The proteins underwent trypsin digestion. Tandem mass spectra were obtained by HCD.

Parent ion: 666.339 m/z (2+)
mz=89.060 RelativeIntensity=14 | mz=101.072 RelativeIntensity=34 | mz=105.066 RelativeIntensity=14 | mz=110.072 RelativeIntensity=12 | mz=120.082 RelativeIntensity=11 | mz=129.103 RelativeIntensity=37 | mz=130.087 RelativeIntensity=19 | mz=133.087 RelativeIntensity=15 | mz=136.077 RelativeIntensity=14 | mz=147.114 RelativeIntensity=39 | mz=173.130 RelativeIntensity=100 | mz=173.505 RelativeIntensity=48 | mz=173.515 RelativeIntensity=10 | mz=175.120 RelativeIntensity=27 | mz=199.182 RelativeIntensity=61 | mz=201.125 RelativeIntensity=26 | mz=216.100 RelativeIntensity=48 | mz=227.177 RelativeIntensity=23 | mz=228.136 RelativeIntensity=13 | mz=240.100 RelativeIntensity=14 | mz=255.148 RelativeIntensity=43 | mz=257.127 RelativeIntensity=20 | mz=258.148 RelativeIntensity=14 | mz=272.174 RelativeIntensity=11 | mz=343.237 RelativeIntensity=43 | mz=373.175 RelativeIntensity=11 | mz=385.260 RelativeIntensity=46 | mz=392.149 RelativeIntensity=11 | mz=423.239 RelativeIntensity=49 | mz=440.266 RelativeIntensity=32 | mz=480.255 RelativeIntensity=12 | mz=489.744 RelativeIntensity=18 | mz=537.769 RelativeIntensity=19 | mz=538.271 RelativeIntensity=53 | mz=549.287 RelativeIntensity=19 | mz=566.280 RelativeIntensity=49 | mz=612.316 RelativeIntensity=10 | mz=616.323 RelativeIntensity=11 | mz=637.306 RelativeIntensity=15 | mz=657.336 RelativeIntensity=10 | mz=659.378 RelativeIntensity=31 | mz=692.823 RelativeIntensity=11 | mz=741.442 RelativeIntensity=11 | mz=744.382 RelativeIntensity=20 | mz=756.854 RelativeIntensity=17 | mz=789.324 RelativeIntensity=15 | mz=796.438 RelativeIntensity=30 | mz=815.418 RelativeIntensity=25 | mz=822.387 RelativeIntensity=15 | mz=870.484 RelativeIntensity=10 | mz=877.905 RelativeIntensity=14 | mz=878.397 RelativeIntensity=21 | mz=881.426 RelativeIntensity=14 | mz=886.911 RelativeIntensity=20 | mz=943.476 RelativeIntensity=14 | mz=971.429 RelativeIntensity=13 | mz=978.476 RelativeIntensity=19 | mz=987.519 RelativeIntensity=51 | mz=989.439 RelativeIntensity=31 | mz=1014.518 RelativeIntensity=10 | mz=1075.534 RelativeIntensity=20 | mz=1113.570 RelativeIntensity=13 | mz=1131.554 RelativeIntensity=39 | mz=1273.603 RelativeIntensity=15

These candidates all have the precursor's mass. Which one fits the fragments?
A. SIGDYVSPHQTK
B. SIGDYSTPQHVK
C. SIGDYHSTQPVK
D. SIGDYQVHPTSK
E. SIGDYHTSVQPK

The answer is C.

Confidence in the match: 99%
Interpreted peaks: immonium Q 101.072, immonium H 110.072, y1-H2O 129.103, y1-NH3 130.087, immonium Y 136.077, y1 147.114, a2 173.130, b2 201.125, b3 258.148, y3 343.237, b4 373.175, y8 2+ 480.255, y9 2+ 537.769, y10 2+ 566.280, precursor-H2O 2+ 657.336, y6 659.378, y7 796.438, b9-H2O 971.429, b9 989.439, y10 1131.554